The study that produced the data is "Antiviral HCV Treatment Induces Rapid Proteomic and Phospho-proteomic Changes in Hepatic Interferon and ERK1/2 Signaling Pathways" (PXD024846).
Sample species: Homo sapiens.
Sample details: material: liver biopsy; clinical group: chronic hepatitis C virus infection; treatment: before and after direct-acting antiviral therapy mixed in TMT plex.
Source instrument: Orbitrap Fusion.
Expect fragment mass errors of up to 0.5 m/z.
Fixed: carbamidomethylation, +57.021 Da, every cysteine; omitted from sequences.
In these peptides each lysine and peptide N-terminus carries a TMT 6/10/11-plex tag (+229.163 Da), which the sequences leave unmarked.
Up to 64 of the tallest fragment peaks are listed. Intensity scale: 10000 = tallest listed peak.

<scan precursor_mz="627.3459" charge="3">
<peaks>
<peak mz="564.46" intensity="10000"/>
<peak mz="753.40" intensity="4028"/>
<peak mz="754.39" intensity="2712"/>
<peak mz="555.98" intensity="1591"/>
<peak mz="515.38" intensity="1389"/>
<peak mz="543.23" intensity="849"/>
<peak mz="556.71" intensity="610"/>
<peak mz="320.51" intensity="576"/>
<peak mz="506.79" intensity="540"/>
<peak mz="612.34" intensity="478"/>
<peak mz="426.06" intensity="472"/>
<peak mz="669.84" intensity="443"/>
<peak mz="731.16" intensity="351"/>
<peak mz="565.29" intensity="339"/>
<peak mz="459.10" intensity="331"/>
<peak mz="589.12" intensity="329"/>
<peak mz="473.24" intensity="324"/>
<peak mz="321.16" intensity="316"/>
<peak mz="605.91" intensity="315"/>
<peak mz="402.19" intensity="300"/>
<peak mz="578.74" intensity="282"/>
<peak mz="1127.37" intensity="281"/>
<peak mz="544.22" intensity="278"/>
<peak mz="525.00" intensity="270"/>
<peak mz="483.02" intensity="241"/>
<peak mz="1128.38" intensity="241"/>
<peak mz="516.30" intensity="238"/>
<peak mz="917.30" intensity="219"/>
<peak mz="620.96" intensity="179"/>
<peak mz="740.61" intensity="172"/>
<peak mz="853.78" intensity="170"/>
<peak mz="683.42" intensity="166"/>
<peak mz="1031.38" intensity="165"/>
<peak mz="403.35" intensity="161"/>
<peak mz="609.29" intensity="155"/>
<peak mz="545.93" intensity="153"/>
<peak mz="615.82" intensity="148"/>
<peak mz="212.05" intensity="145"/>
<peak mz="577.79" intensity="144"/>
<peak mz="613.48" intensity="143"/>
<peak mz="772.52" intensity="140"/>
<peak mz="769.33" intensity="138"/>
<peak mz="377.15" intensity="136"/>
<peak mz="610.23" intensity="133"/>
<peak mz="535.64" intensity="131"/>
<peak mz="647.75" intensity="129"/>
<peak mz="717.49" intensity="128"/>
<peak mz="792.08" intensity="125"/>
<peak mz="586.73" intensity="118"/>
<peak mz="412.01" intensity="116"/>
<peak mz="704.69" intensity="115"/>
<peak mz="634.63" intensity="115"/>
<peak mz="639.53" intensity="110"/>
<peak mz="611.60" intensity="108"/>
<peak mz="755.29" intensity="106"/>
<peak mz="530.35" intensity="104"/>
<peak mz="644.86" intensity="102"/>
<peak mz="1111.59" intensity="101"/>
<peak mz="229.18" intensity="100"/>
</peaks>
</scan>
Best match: ISLPLPNFS[Phospho]SLNLR
Match confidence: 0.50
Lower-ranked matches: ISLPLPNFSS[Phospho]LNLR (confidence 0.45)
The site of the modification is ambiguous.
Observed mass: 1879.016 Da
Fragment assignments (top candidate):
459.10,y7^2
506.79,y8-H2O^2
543.23,b3
544.22,b3 isotope
556.71,b8^2
564.46,y9^2
753.40,b5
1111.59,b8
1127.37,y9
1128.38,y9 isotope